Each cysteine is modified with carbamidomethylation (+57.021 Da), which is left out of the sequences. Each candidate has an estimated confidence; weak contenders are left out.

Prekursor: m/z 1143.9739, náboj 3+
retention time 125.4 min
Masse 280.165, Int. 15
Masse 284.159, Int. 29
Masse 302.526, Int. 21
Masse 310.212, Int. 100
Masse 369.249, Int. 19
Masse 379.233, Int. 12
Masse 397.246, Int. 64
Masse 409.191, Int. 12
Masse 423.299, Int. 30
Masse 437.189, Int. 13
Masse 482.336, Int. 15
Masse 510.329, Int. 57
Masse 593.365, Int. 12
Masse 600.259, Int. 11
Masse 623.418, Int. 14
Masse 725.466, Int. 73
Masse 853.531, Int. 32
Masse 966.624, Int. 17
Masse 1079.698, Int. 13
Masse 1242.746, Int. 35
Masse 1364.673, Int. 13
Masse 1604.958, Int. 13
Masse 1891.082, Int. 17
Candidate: LSPVLITSQTSVDQAGLDSFKYLLQPNLLLR (confidence 0.90)
Calculated monoisotopic mass: 3428.8919 Da; Share of listed intensity explained: 84%; Cleavages seen: 9 of 30; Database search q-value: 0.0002; Neutral mass: 3428.900 Da
Peak identities: 280.165 b3-H2O+ | 284.159 SPV internal | 310.212 PVL internal | 369.249 a4+ | 379.233 b4-H2O+ | 397.246 b4+ | 423.299 PVLI internal | 482.336 a5+ | 510.329 b5+ | 623.418 b6+ | 725.466 y6+ | 853.531 y7+ | 966.624 y8+ | 1079.698 y9+ | 1242.746 y10+ | 1604.958 y13+

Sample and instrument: Biological source: Microbacterium sp. Recorded for this sample: strain: HG3. Digestion of the proteins employed trypsin. Instrument used: Q Exactive HF.